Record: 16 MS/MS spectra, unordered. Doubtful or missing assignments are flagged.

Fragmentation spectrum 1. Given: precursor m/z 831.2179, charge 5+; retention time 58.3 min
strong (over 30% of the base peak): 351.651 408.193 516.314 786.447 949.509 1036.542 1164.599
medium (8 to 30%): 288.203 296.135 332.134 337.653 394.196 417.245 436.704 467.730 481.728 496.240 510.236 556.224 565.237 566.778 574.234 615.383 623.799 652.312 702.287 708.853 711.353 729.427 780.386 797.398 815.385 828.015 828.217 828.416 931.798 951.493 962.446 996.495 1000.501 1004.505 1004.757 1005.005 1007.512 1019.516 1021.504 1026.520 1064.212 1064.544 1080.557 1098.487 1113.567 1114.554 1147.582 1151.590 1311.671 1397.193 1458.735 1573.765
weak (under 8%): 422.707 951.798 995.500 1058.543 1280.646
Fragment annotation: y2 288.203 | b3-H2O 332.134 | b6++ 351.651 | b7++ 408.193 | y3 417.245 | b8++ 481.728 | internal FFQS 510.236 | y4 516.314 | b5-H2O 556.224 | internal PDSHQ 565.237 | b10++ 566.778 | b5 574.234 | y5 615.383 | b11++ 623.799 | y6 729.427 | y7 786.447 | b14++ 797.398 | b7 815.385 | y23+++ 931.798 | y8 949.509 | b8 962.446 | y25+++ 1007.512 | y9-NH3 1019.516 | y26+++ 1026.520 | y9 1036.542 | y27+++ 1064.212 | y27+++ 13C 1064.544 | y10-NH3 1147.582 | y10 1164.599 | y11 1311.671 | y23++ 1397.193 | y12 1458.735 | y13 1573.765
What it could be:
1. HPDSHQLFIGNLPHEVDKSELK[Carbamidomethyl]DFFQSYGNVVELR, probability 0.20
2. HPDSHQLFIGNLPHEVDK[Carbamidomethyl]SELKDFFQSYGNVVELR, probability 0.20
3. HPDSHQLFIGNLPHEVD[Carbamidomethyl]KSELKDFFQSYGNVVELR, probability 0.10
4. HPDSHQLFIGNLPHE[Carbamidomethyl]VDKSELKDFFQSYGNVVELR, probability 0.10
The fragments leave the site open.

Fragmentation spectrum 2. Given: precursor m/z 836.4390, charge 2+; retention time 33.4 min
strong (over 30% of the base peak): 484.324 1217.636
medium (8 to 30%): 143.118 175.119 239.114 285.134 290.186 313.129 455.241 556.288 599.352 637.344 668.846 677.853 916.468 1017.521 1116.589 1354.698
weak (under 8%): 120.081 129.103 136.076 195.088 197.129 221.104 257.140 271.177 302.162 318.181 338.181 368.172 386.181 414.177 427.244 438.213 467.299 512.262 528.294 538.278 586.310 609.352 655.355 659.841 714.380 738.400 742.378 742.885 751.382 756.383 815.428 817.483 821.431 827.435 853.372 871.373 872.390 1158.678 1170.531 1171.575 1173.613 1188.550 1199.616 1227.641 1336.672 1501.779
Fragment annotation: immonium F 120.081 | a1 143.118 | y1 175.119 | internal PV 197.129 | internal HT-H2O 221.104 | internal HT 239.114 | internal FH-CO 257.140 | y2-NH3 271.177 | internal FH 285.134 | a2 290.186 | b2 318.181 | internal HTV 338.181 | internal FHT-H2O 368.172 | internal FHT 386.181 | a3 427.244 | b3 455.241 | y4-NH3 467.299 | y4 484.324 | a4 528.294 | b4-H2O 538.278 | b4 556.288 | y5 599.352 | b5-H2O 637.344 | b5 655.355 | y12-H2O++ 668.846 | y12++ 677.853 | y6 714.380 | b6-H2O 738.400 | y13-H2O++ 742.378 | y13-H2O++ 13C 742.885 | y13++ 751.382 | y7 815.428 | p-H2O++ 827.435 | y8 916.468 | y9 1017.521 | y10 1116.589 | b10-H2O 1170.531 | b10 1188.550 | y11-H2O 1199.616 | y11 1217.636 | y12-H2O 1336.672 | y12 1354.698 | y13 1501.779
What it could be:
1. [Carbamidomethyl]-IFHTVTTTDDPVIR, probability 0.85
Cleavages seen: 11 of 13; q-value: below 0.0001; From protein: Eukaryotic translation initiation factor 3 subunit D (EIF3D, O15371); Residues: 223-236; Protein's organism: Homo sapiens

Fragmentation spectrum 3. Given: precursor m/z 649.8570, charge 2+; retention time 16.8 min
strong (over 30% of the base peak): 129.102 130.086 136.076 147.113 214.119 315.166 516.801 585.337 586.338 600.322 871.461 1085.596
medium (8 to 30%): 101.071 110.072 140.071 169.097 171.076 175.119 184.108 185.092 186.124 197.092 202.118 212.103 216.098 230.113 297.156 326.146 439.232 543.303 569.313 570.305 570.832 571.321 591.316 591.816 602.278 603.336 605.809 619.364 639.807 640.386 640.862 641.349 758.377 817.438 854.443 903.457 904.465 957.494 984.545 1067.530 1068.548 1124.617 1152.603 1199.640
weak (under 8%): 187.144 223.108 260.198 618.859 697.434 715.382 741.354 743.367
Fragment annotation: y1-H2O 129.102 | y1-NH3 130.086 | y1 147.113 | a2 186.124 | b2-NH3 197.092 | b2 214.119 | internal NT 216.098 | b3-H2O 297.156 | b3 315.166 | y9++ 543.303 | y10-H2O++ 591.316 | y10-NH3++ 591.816 | y10++ 600.322 | y5 602.278 | p-NH3++ 641.349 | b6 697.434 | y6-NH3 741.354 | y6 758.377 | y7-NH3 854.443 | y7 871.461 | y8 984.545 | y9 1085.596 | b10 1152.603 | y10 1199.640
What it could be:
1. VNTLIRPDGE[Carbamidomethyl]K, probability 0.40
2. VNTLIRPD[Carbamidomethyl]GEK, probability 0.35
The fragments leave the site open.

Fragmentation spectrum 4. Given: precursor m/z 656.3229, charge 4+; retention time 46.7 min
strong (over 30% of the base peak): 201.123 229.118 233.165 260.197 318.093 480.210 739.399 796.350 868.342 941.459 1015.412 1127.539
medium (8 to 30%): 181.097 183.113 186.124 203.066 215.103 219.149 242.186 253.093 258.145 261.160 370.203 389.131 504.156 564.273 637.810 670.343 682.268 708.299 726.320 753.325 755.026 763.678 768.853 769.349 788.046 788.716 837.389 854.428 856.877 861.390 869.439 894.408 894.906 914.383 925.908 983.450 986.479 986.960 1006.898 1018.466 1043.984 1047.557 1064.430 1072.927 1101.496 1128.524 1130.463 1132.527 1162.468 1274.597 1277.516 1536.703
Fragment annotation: a2 233.165 | y2-H2O 258.145 | b2 261.160 | y18+++ 755.026 | y19+++ 788.046 | y13++ 861.390 | y14++ 925.908 | y15++ 1018.466
What it could be:
1. IFVGGIK[Carbamidomethyl]EDTEEYNLRDYFEK, probability 0.35

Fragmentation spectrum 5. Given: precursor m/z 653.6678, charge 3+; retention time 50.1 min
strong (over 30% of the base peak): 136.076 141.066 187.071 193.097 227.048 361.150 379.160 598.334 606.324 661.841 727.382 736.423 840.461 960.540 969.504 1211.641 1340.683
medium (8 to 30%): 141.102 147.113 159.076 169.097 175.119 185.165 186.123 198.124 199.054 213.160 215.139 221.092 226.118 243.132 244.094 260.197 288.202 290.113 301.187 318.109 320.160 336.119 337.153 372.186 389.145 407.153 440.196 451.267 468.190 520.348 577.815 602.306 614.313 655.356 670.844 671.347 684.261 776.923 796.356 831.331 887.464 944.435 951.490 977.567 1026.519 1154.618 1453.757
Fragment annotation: immonium Y 136.076 | a2 159.076 | y1 175.119 | internal VL-CO 185.165 | b2 187.071 | internal GY-CO 193.097 | internal VL 213.160 | internal LE-CO 215.139 | internal GY 221.092 | internal LE 243.132 | b3 244.094 | y2 288.202 | internal GYV 320.160 | internal DGY 336.119 | internal EGK[Carbamidomethyl] 372.186 | a4 379.160 | b4-H2O 389.145 | b4 407.153 | y3 451.267 | y8++ 577.815 | y4 598.334 | y9++ 606.324 | y10-H2O++ 661.841 | y10++ 670.844 | y10++ 13C 671.347 | y5 727.382 | y12++ 776.923 | y6 840.461 | y7-H2O 951.490 | y7 969.504 | y8 1154.618 | y9 1211.641 | y10 1340.683 | y11 1453.757
What it could be:
1. ADGYVLEGK[Carbamidomethyl]ELEFYLR, probability 0.75

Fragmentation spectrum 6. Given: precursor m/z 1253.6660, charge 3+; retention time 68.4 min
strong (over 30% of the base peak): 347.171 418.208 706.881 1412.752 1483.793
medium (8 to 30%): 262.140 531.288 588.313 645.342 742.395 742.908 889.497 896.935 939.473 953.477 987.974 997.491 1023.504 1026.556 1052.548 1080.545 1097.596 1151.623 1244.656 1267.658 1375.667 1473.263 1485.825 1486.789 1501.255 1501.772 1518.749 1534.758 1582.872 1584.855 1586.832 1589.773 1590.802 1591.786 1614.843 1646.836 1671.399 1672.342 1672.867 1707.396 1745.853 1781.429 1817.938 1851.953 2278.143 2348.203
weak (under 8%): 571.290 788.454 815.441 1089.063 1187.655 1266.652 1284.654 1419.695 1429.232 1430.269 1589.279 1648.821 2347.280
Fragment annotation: y2 262.140 | b3 347.171 | b4 418.208 | b5 531.288 | b6 588.313 | b7 645.342 | y13++ 706.881 | y14++ 742.395 | y7 788.454 | b9 815.441 | y8 889.497 | b18++ 896.935 | b19++ 953.477 | b20-H2O++ 987.974 | b21-H2O++ 1023.504 | y9 1026.556 | b22-NH3++ 1080.545 | b22++ 1089.063 | y10 1097.596 | y11 1244.656 | y13 1412.752 | y27++ 1429.232 | y14 1483.793 | y29++ 1501.255 | b16 1534.758 | y15 1582.872 | y32++ 1614.843 | y33++ 1671.399
What it could be:
1. [Carbamidomethyl]-AAFALGGLGSGFASNREELSALVAPAFAHTSQVLVDK, probability 0.40

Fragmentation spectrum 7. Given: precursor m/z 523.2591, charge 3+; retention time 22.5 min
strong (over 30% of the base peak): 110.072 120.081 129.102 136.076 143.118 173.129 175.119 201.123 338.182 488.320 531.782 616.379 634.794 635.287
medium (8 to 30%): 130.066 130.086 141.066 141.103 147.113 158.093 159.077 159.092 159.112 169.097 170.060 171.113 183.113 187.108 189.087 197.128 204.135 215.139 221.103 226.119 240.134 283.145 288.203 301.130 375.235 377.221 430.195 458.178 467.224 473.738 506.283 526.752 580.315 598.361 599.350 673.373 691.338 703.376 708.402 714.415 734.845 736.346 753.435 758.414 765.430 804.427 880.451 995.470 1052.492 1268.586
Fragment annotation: immonium Y 136.076 | y1-NH3 158.093 | a2 159.112 | b2-H2O 169.097 | y1 175.119 | b2 187.108 | y2 338.182 | y3 467.224 | y8++ 526.752 | y4 580.315 | y10++ 634.794 | y11++ 691.338 | y12++ 734.845 | y5 765.430 | y6 880.451 | y7 995.470 | y8 1052.492 | y10 1268.586
What it could be:
1. VSISEGDDK[Carbamidomethyl]IEYR, probability 0.40
2. VSISEGDD[Carbamidomethyl]KIEYR, probability 0.35
The fragments leave the site open.

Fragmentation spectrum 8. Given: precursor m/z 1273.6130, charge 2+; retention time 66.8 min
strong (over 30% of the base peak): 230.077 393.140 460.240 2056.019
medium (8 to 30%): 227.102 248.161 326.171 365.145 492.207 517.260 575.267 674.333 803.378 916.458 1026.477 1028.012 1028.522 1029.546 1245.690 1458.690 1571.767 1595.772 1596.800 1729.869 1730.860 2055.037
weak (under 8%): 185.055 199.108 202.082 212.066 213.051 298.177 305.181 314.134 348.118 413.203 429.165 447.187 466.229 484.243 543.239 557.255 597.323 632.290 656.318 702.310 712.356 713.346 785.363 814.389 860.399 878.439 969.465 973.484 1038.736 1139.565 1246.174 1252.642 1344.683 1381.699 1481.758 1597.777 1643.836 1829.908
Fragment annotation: internal PE-CO 199.108 | a2 202.082 | b2-H2O 212.066 | b2-NH3 213.051 | internal PE 227.102 | b2 230.077 | y2 248.161 | internal PDT 314.134 | internal VPE 326.171 | a3 365.145 | b3 393.140 | internal PEVS 413.203 | internal DPDT 429.165 | y4 460.240 | internal PEVSA 484.243 | b4 492.207 | internal LD[Carbamidomethyl]QE 543.239 | y5-H2O 557.255 | y5 575.267 | internal PEVSAL 597.323 | y6-H2O 656.318 | y6 674.333 | y7-H2O 785.363 | y7 803.378 | y8 916.458 | y18++ 1028.012 | y18++ 13C 1028.522 | y9 1029.546 | y12 1458.690 | y13 1571.767 | y15 1729.869 | y15 13C 1730.860 | y18 2055.037
What it could be:
1. DNYVPEVSALD[Carbamidomethyl]QEIIEVDPDTK, probability 0.40
2. DNYVPEVSALDQE[Carbamidomethyl]IIEVDPDTK, probability 0.35
The fragments leave the site open.

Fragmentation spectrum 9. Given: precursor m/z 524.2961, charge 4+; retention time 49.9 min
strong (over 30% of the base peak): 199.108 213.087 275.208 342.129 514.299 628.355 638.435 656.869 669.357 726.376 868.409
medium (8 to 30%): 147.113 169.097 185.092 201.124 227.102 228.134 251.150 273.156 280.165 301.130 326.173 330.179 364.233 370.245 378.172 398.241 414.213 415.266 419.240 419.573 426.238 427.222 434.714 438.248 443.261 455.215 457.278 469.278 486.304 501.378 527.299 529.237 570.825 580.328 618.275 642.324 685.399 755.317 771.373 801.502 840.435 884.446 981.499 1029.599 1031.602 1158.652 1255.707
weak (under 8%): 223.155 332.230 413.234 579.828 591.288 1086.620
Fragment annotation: y1 147.113 | b2 273.156 | y2 275.208 | internal PDL 326.173 | b3 330.179 | internal PED 342.129 | internal HLI 364.233 | internal KGLA 370.245 | internal LYH 414.213 | a4 415.266 | y10+++ 419.240 | y10+++ 13C 419.573 | b4-NH3 426.238 | b4 443.261 | internal DLPE 455.215 | a5 486.304 | y4 501.378 | b5 514.299 | internal LYHL 527.299 | y9-H2O++ 570.825 | y9++ 579.828 | internal PEDLY 618.275 | y10++ 628.355 | y5 638.435 | b7 726.376 | y6 801.502 | y8 1029.599 | y9 1158.652 | y10 1255.707
What it could be:
1. [Carbamidomethyl]-SKGLAPDLPEDLYHLIKK, probability 0.55
2. SK[Carbamidomethyl]GLAPDLPEDLYHLIKK, probability 0.15
The fragments leave the site open.

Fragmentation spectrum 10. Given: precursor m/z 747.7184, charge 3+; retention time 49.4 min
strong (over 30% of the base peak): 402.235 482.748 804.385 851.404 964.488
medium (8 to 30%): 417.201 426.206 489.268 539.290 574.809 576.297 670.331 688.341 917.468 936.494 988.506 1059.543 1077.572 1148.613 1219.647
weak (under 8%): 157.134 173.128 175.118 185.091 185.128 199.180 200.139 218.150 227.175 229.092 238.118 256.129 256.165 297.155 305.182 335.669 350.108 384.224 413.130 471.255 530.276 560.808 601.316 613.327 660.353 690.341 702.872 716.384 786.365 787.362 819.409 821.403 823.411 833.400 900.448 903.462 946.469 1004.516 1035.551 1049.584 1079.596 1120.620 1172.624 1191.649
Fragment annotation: none made
What it could be: no confident match

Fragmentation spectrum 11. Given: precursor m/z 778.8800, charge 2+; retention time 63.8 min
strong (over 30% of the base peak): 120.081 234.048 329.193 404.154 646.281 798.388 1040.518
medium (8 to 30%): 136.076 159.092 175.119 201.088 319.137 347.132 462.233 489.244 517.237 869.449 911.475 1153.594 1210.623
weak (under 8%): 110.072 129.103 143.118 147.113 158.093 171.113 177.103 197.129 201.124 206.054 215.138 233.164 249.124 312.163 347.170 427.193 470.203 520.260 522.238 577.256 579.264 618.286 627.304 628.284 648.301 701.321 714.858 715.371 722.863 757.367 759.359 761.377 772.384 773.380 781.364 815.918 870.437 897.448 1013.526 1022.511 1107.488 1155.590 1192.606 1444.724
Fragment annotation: none made
What it could be: unassigned

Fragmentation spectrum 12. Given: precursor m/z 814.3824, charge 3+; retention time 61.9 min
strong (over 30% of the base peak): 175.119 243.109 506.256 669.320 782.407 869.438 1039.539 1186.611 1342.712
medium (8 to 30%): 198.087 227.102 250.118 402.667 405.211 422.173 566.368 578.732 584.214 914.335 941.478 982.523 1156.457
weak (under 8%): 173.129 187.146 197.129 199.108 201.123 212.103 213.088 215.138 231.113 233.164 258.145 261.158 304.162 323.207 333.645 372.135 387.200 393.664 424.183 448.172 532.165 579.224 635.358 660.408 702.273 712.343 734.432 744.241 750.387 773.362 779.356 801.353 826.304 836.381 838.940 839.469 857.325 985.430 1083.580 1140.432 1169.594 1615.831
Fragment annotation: internal LS-CO 173.129 | y1 175.119 | internal LS 201.123 | internal NP 212.103 | internal PD 213.088 | b2 243.109 | internal GLS 258.145 | y2 304.162 | internal PNC[Carbamidomethyl] 372.135 | y3-H2O 387.200 | y3 405.211 | internal NPDP 424.183 | y4 506.256 | internal PNC[Carbamidomethyl]C[Carbamidomethyl] 532.165 | internal PDPNC[Carbamidomethyl] 584.214 | y5 669.320 | internal PNC[Carbamidomethyl]C[Carbamidomethyl]LG 702.273 | internal PDPNC[Carbamidomethyl]C[Carbamidomethyl] 744.241 | y6 782.407 | y7 869.438 | y8 982.523 | y9 1039.539 | b10 1156.457 | y10-NH3 1169.594 | y10 1186.611 | y12 1342.712 | y14 1615.831
What it could be:
1. [Carbamidomethyl]-ANPDPNC[Carbamidomethyl]C[Carbamidomethyl]LGVFGLSLYTTER, probability 0.60

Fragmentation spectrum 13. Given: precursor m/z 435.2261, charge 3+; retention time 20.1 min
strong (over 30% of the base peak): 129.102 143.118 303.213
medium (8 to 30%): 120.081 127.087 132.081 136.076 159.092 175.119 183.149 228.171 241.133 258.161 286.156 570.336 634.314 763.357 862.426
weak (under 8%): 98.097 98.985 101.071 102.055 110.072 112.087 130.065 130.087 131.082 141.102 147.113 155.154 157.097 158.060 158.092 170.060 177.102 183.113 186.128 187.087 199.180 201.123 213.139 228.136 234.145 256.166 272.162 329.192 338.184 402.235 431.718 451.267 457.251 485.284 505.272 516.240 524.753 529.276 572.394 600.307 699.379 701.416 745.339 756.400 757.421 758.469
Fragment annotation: immonium E 102.055 | immonium R-NH3 112.087 | a1 129.102 | b1 157.097 | y1-NH3 158.092 | immonium W 159.092 | y1 175.119 | a2 228.171 | b2 256.166 | internal VW-CO 258.161 | internal VW 286.156 | y2 303.213 | y7++ 431.718 | y4 505.272 | y8-NH3++ 516.240 | y8++ 524.753 | y5 634.314 | y6-H2O 745.339 | y6 763.357 | y7 862.426
What it could be:
1. [Carbamidomethyl]-VVWVEESDKR, probability 0.85
Cleavages seen: 8 of 9; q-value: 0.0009; From protein: ATP-dependent RNA helicase DDX3X (DDX3X, O00571); Residues: 419-428; Protein's organism: Homo sapiens

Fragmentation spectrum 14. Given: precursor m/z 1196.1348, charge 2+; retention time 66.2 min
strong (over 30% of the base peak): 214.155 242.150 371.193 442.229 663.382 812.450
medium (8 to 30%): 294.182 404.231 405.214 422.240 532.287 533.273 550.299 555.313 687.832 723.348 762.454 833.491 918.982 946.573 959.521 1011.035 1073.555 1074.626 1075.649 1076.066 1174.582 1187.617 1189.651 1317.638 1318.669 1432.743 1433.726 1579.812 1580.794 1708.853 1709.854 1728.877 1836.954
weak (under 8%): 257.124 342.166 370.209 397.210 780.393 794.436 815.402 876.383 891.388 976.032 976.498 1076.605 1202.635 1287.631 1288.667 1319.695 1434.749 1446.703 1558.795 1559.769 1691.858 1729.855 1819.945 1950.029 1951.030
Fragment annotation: a2 214.155 | b2 242.150 | internal QQ 257.124 | y2 294.182 | internal LQQ 370.209 | b3 371.193 | y3-H2O 404.231 | y3-NH3 405.214 | y3 422.240 | b4 442.229 | y4-H2O 532.287 | y4-NH3 533.273 | y4 550.299 | b5 555.313 | y5 663.382 | b12++ 687.832 | b13++ 723.348 | y6 762.454 | b7-H2O 794.436 | b7 812.450 | b15++ 815.402 | y7 833.491 | y16++ 918.982 | y8 946.573 | b8 959.521 | b18-H2O++ 976.498 | y18++ 1011.035 | b9 1073.555 | y10 1074.626 | p-NH3++ 1187.617 | y11 1189.651 | b11 1317.638 | y13 1432.743 | y14 1579.812 | y15 1708.853 | y15 13C 1709.854 | b16 1728.877 | y16 1836.954 | y17 1950.029 | y17 13C 1951.030
What it could be:
1. [Carbamidomethyl]-AIEALKEFNEDGALAVLQQFK, probability 0.75

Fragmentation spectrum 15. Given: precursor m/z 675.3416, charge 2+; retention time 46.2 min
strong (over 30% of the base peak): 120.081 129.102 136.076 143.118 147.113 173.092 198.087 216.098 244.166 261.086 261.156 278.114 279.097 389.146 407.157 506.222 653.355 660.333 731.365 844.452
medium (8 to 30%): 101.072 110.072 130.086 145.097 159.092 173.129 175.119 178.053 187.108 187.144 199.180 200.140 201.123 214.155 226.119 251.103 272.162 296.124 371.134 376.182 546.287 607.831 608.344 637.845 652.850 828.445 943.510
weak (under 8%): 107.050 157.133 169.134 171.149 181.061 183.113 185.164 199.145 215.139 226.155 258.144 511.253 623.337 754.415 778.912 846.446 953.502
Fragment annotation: immonium Q 101.072 | y1-H2O 129.102 | y1-NH3 130.086 | immonium Y 136.076 | y1 147.113 | internal SQ-H2O 198.087 | internal SQ 216.098 | a2 251.103 | b2-H2O 261.086 | y2 261.156 | b2 279.097 | y3 376.182 | b3-H2O 389.146 | b3 407.157 | b4 506.222 | y5 546.287 | y6 660.333 | y7 731.365 | y8 844.452 | y9 943.510
What it could be:
1. [Formyl]-YSQVLANGLDNK, probability 0.85
2. YS[Formyl]QVLANGLDNK, probability 0.05
The fragments leave the site open.
Cleavages seen: 9 of 11; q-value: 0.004; From protein: Small ribosomal subunit protein uS13 (RPS18, P62269); Residues: 95-106; Protein's organism: Homo sapiens

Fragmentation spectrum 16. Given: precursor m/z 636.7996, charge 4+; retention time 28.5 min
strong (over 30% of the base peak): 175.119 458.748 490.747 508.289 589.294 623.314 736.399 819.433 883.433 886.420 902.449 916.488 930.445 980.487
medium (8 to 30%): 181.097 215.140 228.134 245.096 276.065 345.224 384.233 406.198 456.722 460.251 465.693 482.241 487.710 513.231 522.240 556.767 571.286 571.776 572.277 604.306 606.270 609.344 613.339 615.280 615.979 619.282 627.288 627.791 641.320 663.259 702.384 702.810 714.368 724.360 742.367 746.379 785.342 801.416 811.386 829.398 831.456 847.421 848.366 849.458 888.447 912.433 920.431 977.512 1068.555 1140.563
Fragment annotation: y1 175.119 | b2 276.065 | y3 345.224 | y4 460.251 | y5-H2O 571.286 | y5-NH3 572.277 | y5 589.294 | y6 702.384 | b11++ 702.810 | y17+++ 714.368 | b13++ 848.366 | y7 849.458 | y8 977.512 | y9 1140.563
What it could be:
1. DC[Carbamidomethyl]QLNAHKDH[Carbamidomethyl]QYQFLEDAVR, probability 0.20
2. DC[Carbamidomethyl]QLNAH[Carbamidomethyl]KDHQYQFLEDAVR, probability 0.20
3. DC[Carbamidomethyl]QLNAHK[Carbamidomethyl]DHQYQFLEDAVR, probability 0.20
4. DC[Carbamidomethyl]QLNAHKD[Carbamidomethyl]HQYQFLEDAVR, probability 0.10
The fragments leave the site open.

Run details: The sample comes from Homo sapiens. Experimental condition: strain: HEK293T; material: cells; treatment: paclitaxel (mitotic arrest); time: mitosis; medium: DMEM with 10% fetal bovine serum; extract: anti-FLAG immunoprecipitation, in-gel digest. Protein digestion was performed with trypsin. These are HCD spectra acquired on Q Exactive HF.